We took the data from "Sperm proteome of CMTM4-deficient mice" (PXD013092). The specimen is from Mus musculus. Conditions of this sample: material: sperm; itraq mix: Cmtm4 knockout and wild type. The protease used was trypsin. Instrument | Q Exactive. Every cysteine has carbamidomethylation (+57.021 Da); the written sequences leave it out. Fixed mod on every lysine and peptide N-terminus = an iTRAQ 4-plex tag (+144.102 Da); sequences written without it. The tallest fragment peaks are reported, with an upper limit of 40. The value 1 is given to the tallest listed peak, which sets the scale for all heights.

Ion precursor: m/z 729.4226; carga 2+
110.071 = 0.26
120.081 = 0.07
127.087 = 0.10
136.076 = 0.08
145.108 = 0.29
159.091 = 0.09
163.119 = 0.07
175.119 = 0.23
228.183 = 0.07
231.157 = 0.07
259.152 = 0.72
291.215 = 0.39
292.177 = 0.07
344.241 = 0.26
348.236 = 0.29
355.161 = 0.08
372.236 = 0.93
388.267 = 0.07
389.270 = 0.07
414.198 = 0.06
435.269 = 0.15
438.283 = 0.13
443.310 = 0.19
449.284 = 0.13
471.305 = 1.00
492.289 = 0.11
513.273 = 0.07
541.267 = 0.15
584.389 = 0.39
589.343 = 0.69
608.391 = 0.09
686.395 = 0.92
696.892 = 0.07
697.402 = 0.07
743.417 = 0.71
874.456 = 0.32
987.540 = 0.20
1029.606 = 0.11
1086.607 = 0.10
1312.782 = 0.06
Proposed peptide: NIVLMGPPGSGK (confident)
Molecular formula: C59[13C]6H112N16[15N]2O17S | Theoretical neutral mass: 1456.8316 Da | Mass error: -0.6 ppm | Bonds covered: 11 of 11 | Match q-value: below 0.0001 | Species: Mus musculus | Neutral mass: 1456.831 Da
Fragment matches: {"145.11": "tag ion", "231.16": "a1", "259.15": "b1", "291.22": "y1", "344.24": "a2", "348.24": "y2", "372.24": "b2", "435.27": "y3", "443.31": "a3", "471.31": "b3", "492.29": "y4", "584.39": "b4", "589.34": "y5", "686.40": "y6", "743.42": "y7", "874.46": "y8", "987.54": "y9", "1086.61": "y10"}